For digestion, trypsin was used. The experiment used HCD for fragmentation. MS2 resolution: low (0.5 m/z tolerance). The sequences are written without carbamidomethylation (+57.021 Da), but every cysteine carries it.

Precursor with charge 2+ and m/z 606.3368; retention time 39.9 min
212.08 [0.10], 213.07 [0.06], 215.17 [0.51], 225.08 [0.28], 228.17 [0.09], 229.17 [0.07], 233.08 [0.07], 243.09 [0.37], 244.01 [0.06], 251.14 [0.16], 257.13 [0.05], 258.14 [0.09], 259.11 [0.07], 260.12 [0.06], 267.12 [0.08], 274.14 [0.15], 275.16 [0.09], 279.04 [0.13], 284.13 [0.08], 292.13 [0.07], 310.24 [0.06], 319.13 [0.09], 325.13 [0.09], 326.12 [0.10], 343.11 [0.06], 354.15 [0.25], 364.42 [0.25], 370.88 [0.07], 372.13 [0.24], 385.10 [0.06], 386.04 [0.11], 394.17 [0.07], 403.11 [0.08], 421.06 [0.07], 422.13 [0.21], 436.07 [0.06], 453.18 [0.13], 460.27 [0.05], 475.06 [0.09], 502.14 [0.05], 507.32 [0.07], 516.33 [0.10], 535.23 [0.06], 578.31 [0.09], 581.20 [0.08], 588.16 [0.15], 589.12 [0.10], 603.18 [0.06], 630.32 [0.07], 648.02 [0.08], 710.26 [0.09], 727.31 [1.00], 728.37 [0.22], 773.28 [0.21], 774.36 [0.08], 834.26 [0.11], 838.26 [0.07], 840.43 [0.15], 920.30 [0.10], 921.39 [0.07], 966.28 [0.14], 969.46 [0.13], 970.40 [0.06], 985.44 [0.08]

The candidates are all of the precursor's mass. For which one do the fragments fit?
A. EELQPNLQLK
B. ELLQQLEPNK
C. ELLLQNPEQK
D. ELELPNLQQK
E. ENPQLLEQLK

Choice D, ELELPNLQQK. b and y ions matched: 5 for A, 4 for B, 4 for C, 11 for D and 5 for E.

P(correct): 99%
Fragment annotation:
a2 215.17
b2-H2O 225.08
b2 243.09
y2-H2O 257.13
y2-NH3 258.14
y2 275.16
b3-H2O 354.15
y6^2 364.42
b3 372.13
y3-H2O 385.10
y3 403.11
y4 516.33
y5 630.32
y6 727.31
y6 M+1 728.37
y7 840.43
y8 969.46
y8 M+1 970.40